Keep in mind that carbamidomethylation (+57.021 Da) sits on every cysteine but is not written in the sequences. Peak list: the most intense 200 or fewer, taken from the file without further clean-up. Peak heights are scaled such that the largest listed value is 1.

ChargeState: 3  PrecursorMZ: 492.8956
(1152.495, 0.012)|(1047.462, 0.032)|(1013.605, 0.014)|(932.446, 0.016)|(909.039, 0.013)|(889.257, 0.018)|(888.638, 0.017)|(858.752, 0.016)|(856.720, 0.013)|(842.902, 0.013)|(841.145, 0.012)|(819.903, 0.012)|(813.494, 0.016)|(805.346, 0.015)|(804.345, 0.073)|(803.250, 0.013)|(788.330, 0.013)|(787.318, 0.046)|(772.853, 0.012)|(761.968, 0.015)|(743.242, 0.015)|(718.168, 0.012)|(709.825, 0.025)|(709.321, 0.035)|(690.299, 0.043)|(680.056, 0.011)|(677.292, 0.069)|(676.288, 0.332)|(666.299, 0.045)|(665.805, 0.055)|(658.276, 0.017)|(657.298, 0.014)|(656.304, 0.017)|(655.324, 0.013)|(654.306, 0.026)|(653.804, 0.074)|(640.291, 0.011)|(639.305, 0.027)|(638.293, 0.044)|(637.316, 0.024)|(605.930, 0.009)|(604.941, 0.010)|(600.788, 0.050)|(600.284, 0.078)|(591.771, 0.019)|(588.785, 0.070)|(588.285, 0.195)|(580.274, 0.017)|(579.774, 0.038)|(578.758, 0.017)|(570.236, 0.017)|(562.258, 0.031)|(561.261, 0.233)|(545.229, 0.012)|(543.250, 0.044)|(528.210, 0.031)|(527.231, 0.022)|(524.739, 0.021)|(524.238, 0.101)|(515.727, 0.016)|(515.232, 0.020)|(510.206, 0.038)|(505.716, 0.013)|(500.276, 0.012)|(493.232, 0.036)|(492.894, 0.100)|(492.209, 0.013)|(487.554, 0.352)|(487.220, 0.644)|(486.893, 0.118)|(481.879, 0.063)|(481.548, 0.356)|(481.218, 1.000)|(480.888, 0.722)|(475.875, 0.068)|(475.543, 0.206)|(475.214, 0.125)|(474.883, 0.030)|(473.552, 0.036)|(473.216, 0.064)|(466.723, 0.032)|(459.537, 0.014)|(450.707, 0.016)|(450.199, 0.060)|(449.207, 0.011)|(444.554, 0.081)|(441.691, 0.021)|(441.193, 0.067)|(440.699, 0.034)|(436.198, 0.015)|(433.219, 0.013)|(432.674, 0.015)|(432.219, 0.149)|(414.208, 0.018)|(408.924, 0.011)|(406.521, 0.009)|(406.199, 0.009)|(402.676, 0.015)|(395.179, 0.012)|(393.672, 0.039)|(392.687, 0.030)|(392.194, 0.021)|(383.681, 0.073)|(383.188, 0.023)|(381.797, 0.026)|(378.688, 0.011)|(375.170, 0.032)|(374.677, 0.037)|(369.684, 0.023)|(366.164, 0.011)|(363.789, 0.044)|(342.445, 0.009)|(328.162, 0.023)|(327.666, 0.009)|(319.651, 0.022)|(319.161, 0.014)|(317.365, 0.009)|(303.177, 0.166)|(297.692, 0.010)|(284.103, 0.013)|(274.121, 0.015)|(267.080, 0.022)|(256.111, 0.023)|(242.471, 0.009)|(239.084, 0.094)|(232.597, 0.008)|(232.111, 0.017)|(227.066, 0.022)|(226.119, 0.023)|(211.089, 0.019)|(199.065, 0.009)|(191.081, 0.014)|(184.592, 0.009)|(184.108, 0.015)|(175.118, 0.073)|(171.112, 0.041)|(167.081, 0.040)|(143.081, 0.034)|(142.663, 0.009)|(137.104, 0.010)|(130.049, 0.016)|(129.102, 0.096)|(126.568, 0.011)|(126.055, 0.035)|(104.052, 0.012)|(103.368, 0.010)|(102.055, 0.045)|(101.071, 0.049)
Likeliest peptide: [+42.0106]-QMKDKQDEEQR - 0.99
Modifications: acetylation on the N-terminus
Calculated monoisotopic mass: 1475.6675 Da
Backbone bonds with an ion: 10 of 10
Protein match: Calreticulin (CALR, P27797)
Residues: 356-366
Measured neutral mass: 1475.665 Da
Order taken from the database: none
Fragment matches:
- imm Q, 101.071
- imm E, 102.055
- imm M, 104.052
- a1, 143.081
- y1, 175.118
- a2, 274.121
- b2-H2O, 284.103
- y2, 303.177
- b5-H2O 2+, 328.162
- int. MKD, 375.170
- b6-H2O 2+, 392.194
- b6-NH3 2+, 392.687
- y6-H2O 2+, 393.672
- y6 2+, 402.676
- y3-H2O, 414.208
- y3, 432.219
- y3 isotope, 433.219
- b7-NH3 2+, 450.199
- y7 2+, 466.723
- prec-H2O 3+, 486.893
- prec-NH3 3+, 487.220
- prec-NH3 3+ isotope, 487.554
- prec 3+, 492.894
- prec 3+ isotope, 493.232
- y8-H2O 2+, 515.232
- y8 2+, 524.238
- y8 2+ isotope, 524.739
- b4-H2O, 527.231
- b4-NH3, 528.210
- y4-H2O, 543.250
- y4, 561.261
- y9-NH3 2+, 579.774
- y9-NH3 2+ isotope, 580.274
- y9 2+, 588.285
- y9 2+ isotope, 588.785
- y10 2+, 653.804
- y10 2+ isotope, 654.306
- b5-H2O, 655.324
- b5-NH3, 656.304
- y5-H2O, 658.276
- y5, 676.288
- y5 isotope, 677.292
- y6-NH3, 787.318
- y6, 804.345
- y6 isotope, 805.346
- y7, 932.446
- y8, 1047.462

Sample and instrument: organism=Homo sapiens. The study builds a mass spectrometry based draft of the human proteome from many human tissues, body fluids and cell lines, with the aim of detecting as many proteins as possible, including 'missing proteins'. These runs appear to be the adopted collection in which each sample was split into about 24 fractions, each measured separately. Protein cleavage by trypsin. Fragmentation: HCD.